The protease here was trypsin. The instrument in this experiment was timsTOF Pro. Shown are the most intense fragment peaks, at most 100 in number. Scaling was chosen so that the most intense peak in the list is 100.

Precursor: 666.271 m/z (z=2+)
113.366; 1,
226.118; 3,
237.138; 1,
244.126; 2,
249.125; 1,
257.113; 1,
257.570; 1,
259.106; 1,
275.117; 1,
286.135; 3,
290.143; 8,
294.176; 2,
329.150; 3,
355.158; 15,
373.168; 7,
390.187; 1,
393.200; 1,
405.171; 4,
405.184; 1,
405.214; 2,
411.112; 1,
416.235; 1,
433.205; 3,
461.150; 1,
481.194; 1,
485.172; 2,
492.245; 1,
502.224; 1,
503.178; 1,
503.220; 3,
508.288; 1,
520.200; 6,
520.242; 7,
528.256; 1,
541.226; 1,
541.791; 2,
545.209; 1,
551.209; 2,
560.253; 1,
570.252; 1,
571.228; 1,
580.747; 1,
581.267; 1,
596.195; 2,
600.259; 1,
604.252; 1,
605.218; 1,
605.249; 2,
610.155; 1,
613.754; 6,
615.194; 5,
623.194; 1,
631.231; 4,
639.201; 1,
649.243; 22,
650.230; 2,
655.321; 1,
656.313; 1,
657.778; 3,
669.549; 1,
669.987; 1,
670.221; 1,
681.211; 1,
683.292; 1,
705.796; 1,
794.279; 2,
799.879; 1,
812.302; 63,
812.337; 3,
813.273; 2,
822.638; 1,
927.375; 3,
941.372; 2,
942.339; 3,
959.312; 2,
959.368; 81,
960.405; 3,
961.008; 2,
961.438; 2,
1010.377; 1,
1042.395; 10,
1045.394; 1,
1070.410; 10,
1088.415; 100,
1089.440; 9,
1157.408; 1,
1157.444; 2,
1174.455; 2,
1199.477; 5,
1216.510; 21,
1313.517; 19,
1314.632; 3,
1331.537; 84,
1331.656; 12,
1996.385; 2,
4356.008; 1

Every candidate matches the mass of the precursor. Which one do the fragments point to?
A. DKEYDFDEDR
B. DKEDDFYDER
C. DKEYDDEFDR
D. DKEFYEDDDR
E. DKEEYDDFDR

D
Counting the matched b and y ions gives 8 for A, 6 for B, 8 for C, 16 for D and 9 for E.

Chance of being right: 99%
Fragment ions: b2-H2O (226.118); b2 (244.126); y2 (290.143); b3-H2O (355.158); b3 (373.168); y3 (405.171); internal KEF (405.214); a4 (492.245); b4-H2O (502.224); y4-NH3 (503.178); b4-NH3 (503.220); y4 (520.200); b4 (520.242); y5-H2O (631.231); y5 (649.243); b5 (683.292); y6 (812.302); b6 (812.337); b7 (927.375); y7-H2O (941.372); y7-NH3 (942.339); y7 (959.368); b8 (1042.395); y8-H2O (1070.410); y8 (1088.415); b9 (1157.444); y9-NH3 (1199.477); y9 (1216.510); prec (1331.537)